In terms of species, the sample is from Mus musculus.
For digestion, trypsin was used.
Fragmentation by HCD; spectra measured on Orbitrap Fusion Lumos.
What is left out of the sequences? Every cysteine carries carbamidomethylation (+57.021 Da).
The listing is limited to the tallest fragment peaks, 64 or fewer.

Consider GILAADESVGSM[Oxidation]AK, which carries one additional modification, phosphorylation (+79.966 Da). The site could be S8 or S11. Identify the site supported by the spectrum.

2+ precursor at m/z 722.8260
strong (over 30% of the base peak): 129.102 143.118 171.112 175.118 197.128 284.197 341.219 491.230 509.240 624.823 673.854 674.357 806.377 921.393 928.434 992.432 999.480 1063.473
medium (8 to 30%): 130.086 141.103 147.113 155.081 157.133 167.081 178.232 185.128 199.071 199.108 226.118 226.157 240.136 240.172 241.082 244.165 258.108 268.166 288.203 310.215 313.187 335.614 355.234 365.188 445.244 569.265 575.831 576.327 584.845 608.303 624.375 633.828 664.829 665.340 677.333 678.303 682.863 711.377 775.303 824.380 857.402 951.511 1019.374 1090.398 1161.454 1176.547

It is S8, and not S11, that fits y_5+ at 509.240 and y_6+ at 608.303. Modified at S8: GILAADES[Phospho]VGSM[Oxidation]AK.

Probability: 98%
Explained peaks:
129.102,y_1-H2O+
284.197,b_3+
143.118,a_2+
992.432,y_10-H3PO4+
171.112,b_2+
1063.473,y_11-H3PO4+
509.240,y_5+
921.393,y_9-H3PO4+
806.377,y_8-H3PO4+
491.230,y_5-H2O+
677.333,y_7-H3PO4+
775.303,y_7+
1161.454,y_11+
1090.398,y_10+
608.303,y_6+
258.108,internal AAD
1019.374,y_9+
1176.547,y_12-H3PO4+
355.234,b_4+
445.244,y_5-CH4SO+
147.113,y_1+
365.188,y_3+
130.086,y_1-NH3+